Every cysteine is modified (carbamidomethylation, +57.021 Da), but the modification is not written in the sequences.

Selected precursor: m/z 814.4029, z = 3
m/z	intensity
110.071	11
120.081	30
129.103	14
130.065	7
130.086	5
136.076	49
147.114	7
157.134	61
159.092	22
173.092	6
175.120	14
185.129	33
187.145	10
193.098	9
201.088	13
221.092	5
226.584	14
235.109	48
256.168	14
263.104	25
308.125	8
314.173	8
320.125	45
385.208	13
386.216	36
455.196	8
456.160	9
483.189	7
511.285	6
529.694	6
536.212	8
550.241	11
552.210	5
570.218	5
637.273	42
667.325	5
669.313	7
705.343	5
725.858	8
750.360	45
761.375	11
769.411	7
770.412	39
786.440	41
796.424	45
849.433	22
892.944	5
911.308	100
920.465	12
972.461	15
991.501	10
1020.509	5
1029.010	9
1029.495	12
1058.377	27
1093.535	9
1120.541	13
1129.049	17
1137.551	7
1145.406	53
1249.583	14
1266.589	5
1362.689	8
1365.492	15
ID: AIAELCGLNHIEEAAVLSTCNR
Confidence in the match: very strong, 99%
Mods: only the fixed ones
Elemental formula: C101H169N31O35S2
Calculated monoisotopic mass: 2440.1839 Da
Error: +1.2 ppm
Share of listed intensity explained: 34%
Stretches of unproven order: A1-I2, C6-H10, T19-N21
Interpreted peaks:
110.071 → imm. H
157.134 → a2
175.120 → y1
185.129 → b2
256.168 → b3
314.173 → IAE internal
385.208 → b4
550.241 → y4
637.273 → y5
725.858 → b13++
750.360 → y6
761.375 → b14++
849.433 → y7
920.465 → y8
972.461 → y17++
991.501 → y9
1029.010 → y18++
1093.535 → y19++
1120.541 → y10
1129.049 → y20++
1249.583 → y11
1362.689 → y12

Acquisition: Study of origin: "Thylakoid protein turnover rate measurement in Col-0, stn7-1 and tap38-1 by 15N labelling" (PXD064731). Sample from Arabidopsis thaliana. Recorded for this sample: strain: Col-0; genotype: wild type; treatment: 15N metabolic labelling. The proteins had been digested by trypsin. Note that the data were acquired on Orbitrap Exploris 240 with HCD fragmentation.